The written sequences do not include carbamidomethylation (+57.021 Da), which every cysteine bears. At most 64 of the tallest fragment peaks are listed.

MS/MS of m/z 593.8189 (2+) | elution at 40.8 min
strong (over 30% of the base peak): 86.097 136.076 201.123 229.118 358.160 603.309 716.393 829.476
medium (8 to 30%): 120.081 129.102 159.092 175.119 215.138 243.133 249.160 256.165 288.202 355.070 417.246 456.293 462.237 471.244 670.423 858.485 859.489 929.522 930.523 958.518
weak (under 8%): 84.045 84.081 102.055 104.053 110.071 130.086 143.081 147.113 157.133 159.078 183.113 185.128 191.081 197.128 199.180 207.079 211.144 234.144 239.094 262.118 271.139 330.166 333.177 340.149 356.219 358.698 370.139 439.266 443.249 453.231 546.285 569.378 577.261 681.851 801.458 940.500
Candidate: DLEIIGEELR [99%]
Modified residues: none
Monoisotopic mass: 1185.6241 Da
Matched intensity: 69%
Cleavages seen: 8 of 9
Observed mass: 1185.623 Da
Assignments:
201.123  a2
86.097  imm. L/I
603.309  y5
716.393  y6
358.160  b3
229.118  b2
829.476  y7
958.518  y8
471.244  b4
288.202  y2
175.119  y1
417.246  y3
243.133  int(LE)
215.138  int(LE-CO)
102.055  imm. E
546.285  y4
84.045  imm. E-H2O
443.249  a4
358.698  y6^2
340.149  b3-H2O
330.166  a3
453.231  b4-H2O
940.500  y8-H2O
356.219  int(LEI)

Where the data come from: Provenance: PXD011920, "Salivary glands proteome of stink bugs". Comparative proteomics of salivary glands from two phytophagous stink bugs, the invasive brown marmorated stink bug and the native southern green stink bug, to characterise salivary proteins potentially involved in plant-insect interactions. Salivary glands were dissected from mature females of each species and analysed by LC-MS/MS. Recorded for this sample: material: salivary glands (mature females); extract: soluble protein, trypsin digest. Protein digestion was performed with trypsin. What were the spectra measured on? Q Exactive Plus.